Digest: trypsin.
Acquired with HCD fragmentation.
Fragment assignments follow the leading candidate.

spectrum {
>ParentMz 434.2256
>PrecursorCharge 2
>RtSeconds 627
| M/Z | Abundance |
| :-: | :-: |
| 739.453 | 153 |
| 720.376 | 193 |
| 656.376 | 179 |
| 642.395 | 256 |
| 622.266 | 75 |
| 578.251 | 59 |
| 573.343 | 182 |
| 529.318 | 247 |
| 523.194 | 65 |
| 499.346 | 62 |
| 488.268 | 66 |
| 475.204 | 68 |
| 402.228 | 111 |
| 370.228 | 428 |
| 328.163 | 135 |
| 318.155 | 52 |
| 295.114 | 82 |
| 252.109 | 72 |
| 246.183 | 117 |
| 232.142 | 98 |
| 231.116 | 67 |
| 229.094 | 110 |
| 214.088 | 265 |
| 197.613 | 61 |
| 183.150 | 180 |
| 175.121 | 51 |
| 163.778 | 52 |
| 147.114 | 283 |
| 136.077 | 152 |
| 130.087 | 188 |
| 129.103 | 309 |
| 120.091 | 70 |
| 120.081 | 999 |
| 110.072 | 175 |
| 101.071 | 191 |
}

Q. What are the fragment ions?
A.
* 147.114 = y1
* 246.183 = y2
* 573.343 = y5
* 720.376 = y6
* 295.114 = b2
* 523.194 = b4
* 622.266 = b5
* 129.103 = y1-18
* 130.087 = y1-17
* 656.376 = y6-64
* 231.116 = b2-64
* 402.228 = parent-64^2
* 328.163 = internal-NNV
* 120.081 = Imm-F

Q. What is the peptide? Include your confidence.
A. FM(+15.99)NNVVK (confident, 99%)

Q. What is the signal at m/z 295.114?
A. m/z 295.114 is assigned as b2, that is, the first 2 residues (FM), charge 1+.

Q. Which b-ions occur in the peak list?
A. b2, b4 and b5.